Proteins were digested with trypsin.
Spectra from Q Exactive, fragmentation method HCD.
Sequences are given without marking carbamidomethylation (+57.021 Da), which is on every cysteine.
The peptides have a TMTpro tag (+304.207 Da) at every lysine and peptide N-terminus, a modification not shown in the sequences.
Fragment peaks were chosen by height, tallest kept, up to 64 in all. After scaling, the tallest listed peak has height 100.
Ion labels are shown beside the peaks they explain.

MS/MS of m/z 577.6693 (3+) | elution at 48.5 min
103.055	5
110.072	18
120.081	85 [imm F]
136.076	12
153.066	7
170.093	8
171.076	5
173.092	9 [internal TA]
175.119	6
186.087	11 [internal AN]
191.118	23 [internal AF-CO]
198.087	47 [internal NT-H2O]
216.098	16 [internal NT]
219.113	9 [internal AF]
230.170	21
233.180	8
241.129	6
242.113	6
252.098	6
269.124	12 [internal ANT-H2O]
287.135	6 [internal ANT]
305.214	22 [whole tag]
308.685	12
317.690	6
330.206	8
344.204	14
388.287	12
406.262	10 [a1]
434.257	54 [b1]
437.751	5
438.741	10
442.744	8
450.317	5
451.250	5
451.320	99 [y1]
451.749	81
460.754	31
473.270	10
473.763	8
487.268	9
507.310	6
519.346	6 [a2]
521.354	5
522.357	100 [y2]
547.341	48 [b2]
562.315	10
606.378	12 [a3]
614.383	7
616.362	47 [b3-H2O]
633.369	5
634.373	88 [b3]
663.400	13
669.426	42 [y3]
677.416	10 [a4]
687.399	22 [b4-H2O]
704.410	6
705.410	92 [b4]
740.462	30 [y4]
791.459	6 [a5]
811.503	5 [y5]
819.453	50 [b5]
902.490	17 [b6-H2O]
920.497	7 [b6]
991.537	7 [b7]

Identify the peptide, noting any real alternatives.
ELSANTAAFAK - almost certain, 99%

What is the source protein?
Sorting nexin-2 (SNX2, O60749), residues 336 to 346.

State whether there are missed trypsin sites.
Missed cleavages: none.